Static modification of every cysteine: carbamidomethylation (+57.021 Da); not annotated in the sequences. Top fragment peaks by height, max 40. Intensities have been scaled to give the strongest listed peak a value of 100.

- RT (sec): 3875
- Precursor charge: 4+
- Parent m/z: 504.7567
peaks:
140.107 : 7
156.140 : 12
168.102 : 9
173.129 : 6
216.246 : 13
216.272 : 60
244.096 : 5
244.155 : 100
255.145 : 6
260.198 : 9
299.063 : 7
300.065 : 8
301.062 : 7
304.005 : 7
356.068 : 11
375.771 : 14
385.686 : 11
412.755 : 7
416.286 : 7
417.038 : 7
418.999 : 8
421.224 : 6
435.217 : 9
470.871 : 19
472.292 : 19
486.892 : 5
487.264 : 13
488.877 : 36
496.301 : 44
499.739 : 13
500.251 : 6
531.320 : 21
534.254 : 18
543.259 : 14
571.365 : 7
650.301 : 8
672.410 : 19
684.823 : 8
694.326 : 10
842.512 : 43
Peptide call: RDFVDHVESVDSVDGVLK, 99%
Modifications: none; Formula: C87H138N24O31; Calculated monoisotopic mass: 2014.9960 Da; Share of listed intensity explained: 19%; Bond coverage: 9 of 17; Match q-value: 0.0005; Species: Danio rerio
Labelled peaks: 531.320 y5 | 534.254 b14^3 | 543.259 b9^2 | 499.739 b8^2 | 385.686 b6^2 | 435.217 b7^2 | 260.198 y2 | 684.823 b12-H2O^2 | 650.301 b11^2 | 416.286 y4 | 500.251 y14^3

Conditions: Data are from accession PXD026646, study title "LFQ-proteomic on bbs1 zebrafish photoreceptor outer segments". The sample derives from Danio rerio. Protease for the digest: trypsin. The instrument in this experiment was Q Exactive HF; ions were fragmented by HCD.